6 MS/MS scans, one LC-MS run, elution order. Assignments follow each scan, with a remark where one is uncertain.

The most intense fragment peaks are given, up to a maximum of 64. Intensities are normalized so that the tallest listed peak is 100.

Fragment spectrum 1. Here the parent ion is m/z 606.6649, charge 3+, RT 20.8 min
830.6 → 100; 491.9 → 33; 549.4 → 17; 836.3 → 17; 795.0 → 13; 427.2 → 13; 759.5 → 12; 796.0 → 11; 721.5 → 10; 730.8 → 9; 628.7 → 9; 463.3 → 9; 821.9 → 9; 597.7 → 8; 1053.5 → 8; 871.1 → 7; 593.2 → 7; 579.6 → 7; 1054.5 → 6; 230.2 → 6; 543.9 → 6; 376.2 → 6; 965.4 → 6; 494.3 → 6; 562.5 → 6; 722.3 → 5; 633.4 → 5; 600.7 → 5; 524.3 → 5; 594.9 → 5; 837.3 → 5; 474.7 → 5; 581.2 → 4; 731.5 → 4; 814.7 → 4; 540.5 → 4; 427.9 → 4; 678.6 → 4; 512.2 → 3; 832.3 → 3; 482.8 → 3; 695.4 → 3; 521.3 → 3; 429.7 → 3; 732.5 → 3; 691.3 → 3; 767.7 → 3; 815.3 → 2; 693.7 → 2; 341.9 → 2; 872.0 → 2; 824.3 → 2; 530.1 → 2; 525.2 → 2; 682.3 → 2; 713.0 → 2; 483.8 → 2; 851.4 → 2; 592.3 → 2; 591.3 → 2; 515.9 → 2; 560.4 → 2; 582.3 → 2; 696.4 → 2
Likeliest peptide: [TMT6plex]-AGYAEDEVVAVSK[TMT6plex], carrying a sodium ion in place of a proton (+21.982 Da) at an undetermined site, 0.90
Source protein: Autonomous glycyl radical cofactor (grcA, P68067)
Fragment ions: y1 (376.2); y2 (463.3); y4 (633.4); y7++ (491.9); y8++ (549.4); y11++ (730.8); y12++ (759.5); b3 (521.3); b4 (592.3); b5 (721.5); b6 (836.3); b7++ (494.3); b10++ (628.7); b5 isotope (722.3); b6 isotope (837.3)

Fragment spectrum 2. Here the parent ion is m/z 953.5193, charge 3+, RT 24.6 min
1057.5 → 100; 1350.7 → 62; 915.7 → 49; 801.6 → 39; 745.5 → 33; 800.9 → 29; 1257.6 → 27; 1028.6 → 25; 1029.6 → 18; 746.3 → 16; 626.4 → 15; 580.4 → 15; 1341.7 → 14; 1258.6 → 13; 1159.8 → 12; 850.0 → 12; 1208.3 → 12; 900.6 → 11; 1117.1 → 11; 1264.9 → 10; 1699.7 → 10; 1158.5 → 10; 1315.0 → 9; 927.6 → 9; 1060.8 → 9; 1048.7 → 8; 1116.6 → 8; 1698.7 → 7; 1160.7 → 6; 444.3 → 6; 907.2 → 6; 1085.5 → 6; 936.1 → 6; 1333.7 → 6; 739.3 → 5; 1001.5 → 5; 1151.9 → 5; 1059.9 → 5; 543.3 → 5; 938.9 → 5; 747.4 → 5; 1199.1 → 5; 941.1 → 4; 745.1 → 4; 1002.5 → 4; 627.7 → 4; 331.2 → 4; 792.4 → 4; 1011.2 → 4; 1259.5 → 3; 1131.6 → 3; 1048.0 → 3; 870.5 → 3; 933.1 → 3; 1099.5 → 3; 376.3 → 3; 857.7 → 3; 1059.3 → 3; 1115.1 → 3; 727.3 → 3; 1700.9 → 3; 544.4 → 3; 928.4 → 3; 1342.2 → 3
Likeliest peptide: [TMT6plex]-TIVSDGK[TMT6plex]PQTDNDTGMISYK[TMT6plex] selected as M+1, 0.55 or [TMT6plex]-TIVSDGK[TMT6plex]PQTDN[Deamidated]DTGMISYK[TMT6plex], 0.30
Fragment ions under the best match: y1 (376.3); y3 (626.4); y5 (870.5); y6 (927.6); y7 (1028.6); y9 (1257.6); y12++ (801.6); y13 (1698.7); y13++ (850.0); y15++ (1057.5); y17++ (1158.5); b1 (331.2); b2 (444.3); b3 (543.3); b5 (745.5); b7 (1159.8); b7++ (580.4); b11++ (800.9); b13++ (915.7); b17++ (1116.6); y7 isotope (1029.6); b7 isotope (1160.7); y9 isotope (1258.6)

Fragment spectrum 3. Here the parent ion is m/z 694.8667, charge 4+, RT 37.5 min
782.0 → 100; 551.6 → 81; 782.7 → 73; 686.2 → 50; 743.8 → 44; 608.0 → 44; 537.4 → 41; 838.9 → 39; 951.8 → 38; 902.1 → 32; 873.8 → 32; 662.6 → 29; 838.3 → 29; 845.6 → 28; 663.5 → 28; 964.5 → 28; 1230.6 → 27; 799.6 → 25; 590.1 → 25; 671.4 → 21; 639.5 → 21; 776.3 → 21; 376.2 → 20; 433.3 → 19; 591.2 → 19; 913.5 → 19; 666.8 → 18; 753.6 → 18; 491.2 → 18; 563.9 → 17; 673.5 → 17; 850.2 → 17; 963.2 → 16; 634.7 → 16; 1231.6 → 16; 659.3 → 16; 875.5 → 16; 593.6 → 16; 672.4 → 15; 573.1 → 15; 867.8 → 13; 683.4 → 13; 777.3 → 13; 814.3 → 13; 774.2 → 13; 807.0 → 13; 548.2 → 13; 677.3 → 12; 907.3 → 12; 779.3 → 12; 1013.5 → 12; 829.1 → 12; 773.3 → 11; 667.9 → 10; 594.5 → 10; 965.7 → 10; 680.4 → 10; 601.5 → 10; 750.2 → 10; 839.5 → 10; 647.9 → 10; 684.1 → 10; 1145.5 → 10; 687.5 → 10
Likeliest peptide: unidentified

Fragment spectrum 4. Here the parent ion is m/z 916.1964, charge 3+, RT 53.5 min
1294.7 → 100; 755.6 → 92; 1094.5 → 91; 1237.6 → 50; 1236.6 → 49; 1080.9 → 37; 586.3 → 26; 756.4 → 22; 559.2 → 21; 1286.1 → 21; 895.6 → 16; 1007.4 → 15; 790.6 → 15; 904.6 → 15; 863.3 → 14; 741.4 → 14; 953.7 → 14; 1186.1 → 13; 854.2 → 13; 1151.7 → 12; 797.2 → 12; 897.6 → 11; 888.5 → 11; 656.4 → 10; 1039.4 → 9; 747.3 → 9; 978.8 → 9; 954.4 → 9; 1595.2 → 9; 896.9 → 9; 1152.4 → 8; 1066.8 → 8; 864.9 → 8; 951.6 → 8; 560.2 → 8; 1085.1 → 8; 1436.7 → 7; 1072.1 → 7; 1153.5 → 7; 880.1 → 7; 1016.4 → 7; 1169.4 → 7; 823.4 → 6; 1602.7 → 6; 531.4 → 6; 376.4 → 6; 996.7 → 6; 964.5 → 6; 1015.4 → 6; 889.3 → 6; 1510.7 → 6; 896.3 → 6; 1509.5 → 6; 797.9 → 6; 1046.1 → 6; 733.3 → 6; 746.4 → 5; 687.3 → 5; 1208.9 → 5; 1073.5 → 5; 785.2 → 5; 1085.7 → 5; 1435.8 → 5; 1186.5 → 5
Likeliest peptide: [TMT6plex]-TNNPPSAQ[Deamidated]IK[TMT6plex]PGEYGFPLK[TMT6plex], 0.60 or [TMT6plex]-TNNPPSAQIK[TMT6plex]PGEYGFPLK[TMT6plex] selected as M+1, 0.20 or [TMT6plex]-TNN[Deamidated]PPSAQIK[TMT6plex]PGEYGFPLK[TMT6plex], 0.10
A deamidated peptide is hard to tell from a heavier isotope of the unmodified one.
Source protein: Aldehyde dehydrogenase B (aldB, P37685)
Fragment ions under the best match: y1 (376.4); y3 (586.3); y4 (733.3); y5 (790.6); y6 (953.7); y9 (1236.6); y11++ (854.2); y13++ (954.4); y15++ (1046.1); y16++ (1094.5); y17++ (1151.7); y18++ (1208.9); b3 (559.2); b4 (656.4); b10 (1510.7); b10++ (755.6); b13++ (897.6); b15++ (1007.4); b16++ (1080.9); b18++ (1186.1); y16-H2O++ (1085.7); b6-NH3 (823.4); b13-H2O++ (888.5); b16-H2O++ (1072.1); a3 (531.4); b10-H2O++ or b10-NH3++ (747.3); b3 isotope (560.2)

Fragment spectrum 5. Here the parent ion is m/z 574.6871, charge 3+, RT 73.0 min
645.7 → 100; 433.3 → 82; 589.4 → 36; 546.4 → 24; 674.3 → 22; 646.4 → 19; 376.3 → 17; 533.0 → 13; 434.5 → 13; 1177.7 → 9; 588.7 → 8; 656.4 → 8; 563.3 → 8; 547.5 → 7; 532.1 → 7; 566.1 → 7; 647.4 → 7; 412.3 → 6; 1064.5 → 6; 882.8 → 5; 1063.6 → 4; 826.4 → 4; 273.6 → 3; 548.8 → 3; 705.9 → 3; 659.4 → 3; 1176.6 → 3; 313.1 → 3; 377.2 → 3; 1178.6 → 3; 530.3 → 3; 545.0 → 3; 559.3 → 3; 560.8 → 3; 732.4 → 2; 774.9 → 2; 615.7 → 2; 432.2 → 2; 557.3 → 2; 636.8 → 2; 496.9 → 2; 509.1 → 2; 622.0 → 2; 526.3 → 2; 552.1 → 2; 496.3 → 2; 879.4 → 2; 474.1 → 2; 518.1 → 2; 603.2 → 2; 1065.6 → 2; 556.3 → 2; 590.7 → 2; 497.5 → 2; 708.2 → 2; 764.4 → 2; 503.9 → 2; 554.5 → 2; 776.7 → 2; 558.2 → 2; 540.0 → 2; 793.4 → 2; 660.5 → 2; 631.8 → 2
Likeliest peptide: AVAAVNGPIAQALIGK[TMT6plex], 0.99
Calculated monoisotopic mass: 1721.0402 Da
Source protein: Enolase (eno, P0A6Q1)
Fragment ions: y1 (376.3); y2 (433.3); y3 (546.4); y4 (659.4); b4 (313.1); b5 (412.3); b9 (793.4); b11++ (496.9); b12 (1063.6); b13 (1176.6); b13++ (588.7); b14++ (645.7); b15++ (674.3); y1 isotope (377.2); y3 isotope (547.5); y4 isotope (660.5)

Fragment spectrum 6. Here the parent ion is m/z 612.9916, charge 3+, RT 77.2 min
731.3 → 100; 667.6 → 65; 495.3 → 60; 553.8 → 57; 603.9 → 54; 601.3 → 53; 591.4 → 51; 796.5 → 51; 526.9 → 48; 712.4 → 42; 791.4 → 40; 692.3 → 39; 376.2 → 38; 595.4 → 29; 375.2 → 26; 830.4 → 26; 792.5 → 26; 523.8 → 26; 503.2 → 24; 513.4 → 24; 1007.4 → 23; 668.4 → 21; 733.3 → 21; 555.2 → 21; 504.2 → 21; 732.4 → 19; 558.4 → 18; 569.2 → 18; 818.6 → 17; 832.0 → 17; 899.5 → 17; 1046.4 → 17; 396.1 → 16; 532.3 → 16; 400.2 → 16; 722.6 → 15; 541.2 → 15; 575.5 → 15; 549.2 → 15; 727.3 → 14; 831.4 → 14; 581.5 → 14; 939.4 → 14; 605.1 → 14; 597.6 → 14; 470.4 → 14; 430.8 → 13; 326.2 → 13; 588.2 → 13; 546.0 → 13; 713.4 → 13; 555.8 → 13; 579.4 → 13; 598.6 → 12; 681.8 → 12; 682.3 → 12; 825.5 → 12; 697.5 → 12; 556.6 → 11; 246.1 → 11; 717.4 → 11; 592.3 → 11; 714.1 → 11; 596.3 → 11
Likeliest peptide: [TMT6plex]-SFDIVSEVDLQEAR, 0.99
Calculated monoisotopic mass: 1835.9468 Da
Source protein: Nucleotide-binding protein YajQ (yajQ, P0A8E9)
Fragment ions: y2 (246.1); y3 (375.2); y4 (503.2); y6 (731.3); y7 (830.4); y9 (1046.4); y9++ (523.8); b3 (579.4); b4 (692.3); b5 (791.4); b7 (1007.4); b8++ (553.8); b10++ (667.6); b12++ (796.5); b13++ (832.0); b7-H2O++ (495.3); y6 isotope (732.4); b5 isotope (792.5); y7 isotope (831.4)

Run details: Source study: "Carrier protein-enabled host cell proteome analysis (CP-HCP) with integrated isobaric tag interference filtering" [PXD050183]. Species: Escherichia coli. Recorded for this sample: strain: DH5-alpha; material: cell lysate digest; medium: LB broth. Proteins were digested with trypsin. Data were collected with CID fragmentation on Orbitrap Fusion. Fragment masses are of low resolution, good to about 0.5 m/z.